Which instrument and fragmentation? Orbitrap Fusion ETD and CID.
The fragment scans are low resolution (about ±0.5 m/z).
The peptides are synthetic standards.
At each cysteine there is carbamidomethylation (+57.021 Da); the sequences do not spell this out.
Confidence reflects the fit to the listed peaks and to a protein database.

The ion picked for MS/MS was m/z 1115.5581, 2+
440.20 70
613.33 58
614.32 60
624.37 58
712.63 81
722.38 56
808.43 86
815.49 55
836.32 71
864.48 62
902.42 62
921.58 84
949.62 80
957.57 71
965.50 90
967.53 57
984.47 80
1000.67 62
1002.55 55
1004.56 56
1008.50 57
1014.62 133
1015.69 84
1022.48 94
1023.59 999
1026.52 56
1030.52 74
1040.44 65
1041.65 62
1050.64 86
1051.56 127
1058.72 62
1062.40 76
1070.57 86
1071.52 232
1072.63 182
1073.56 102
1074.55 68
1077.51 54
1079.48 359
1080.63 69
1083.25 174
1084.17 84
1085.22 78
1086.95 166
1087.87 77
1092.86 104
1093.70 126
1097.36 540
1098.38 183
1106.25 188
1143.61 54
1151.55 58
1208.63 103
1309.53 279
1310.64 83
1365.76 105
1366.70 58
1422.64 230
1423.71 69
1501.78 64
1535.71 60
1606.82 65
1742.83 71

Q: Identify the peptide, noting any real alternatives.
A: {"ALPGGLDAIITEGGENFSQGQR": "very strong, 99%"}

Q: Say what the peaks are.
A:
b7 624.37
y6 722.38
b9 808.43
y7 836.32
b10 921.58
y8 965.50
b11-H2O 1004.56
y20-H2O^2 1014.62
y9 1022.48
y20^2 1023.59
y10-NH3 1062.40
y10 1079.48
y10 M+1 1080.63
b12 1151.55
b13 1208.63
y12 1309.53
y12 M+1 1310.64
y13 1422.64
y13 M+1 1423.71
y14 1535.71
y15 1606.82
b18 1742.83

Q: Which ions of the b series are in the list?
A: b7, b9, b10, b12, b13 and b18.

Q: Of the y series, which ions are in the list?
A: y6, y7, y8, y9, y10, y12, y13, y14, y15 and y20.